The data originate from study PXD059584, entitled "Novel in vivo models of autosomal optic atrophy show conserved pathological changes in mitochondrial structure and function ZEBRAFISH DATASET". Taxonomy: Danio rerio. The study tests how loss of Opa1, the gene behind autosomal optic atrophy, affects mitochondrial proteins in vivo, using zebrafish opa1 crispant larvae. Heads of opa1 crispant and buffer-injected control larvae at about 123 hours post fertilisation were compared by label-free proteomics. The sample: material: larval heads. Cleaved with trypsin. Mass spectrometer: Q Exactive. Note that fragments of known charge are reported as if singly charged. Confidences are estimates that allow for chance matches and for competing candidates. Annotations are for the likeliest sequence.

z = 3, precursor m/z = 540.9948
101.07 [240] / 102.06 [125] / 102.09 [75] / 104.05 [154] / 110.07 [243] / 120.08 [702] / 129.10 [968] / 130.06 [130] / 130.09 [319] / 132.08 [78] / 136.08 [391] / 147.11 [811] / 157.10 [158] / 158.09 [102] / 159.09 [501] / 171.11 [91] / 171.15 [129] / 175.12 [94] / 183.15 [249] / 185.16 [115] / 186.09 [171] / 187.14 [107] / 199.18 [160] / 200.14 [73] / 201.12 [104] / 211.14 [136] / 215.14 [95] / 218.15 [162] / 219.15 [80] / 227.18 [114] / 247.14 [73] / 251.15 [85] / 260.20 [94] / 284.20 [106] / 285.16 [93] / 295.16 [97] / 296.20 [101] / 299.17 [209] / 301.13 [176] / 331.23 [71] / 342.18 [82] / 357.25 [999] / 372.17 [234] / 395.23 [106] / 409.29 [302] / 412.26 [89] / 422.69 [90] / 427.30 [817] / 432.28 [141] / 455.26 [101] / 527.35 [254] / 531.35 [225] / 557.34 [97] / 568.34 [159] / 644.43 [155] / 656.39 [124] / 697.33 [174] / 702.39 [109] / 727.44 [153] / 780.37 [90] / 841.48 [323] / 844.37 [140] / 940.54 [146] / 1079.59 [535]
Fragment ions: y1 +K 147.11 | y2 +I 260.20 | y3 +P 357.25 | y5 +GI 527.35 | y6 +E 656.39 | y7 +A 727.44 | y8 +N 841.48 | y9 +V 940.54 | b2 +GV 157.10 | b3 +Q 285.16 | b4 +G 342.18 | b5 +I 455.26 | b6 +I 568.34 | y1-NH3 130.09 | a2 129.10 | internal GII 284.20 | internal QGI 299.17 | internal QGII 412.26 | immonium Q 101.07 | immonium E 102.06
Peptide: GVQGIIIVNAEGIPIK (99%)
Modified residues: none; Molecular formula: C74H129N19O21; Theoretical neutral mass: 1619.9610 Da; Explained intensity: 41%; Bonds covered: 13 of 15; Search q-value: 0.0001; Protein: Dynein light chain roadblock (dynlrb1, Q7ZUX8); Location: 16-31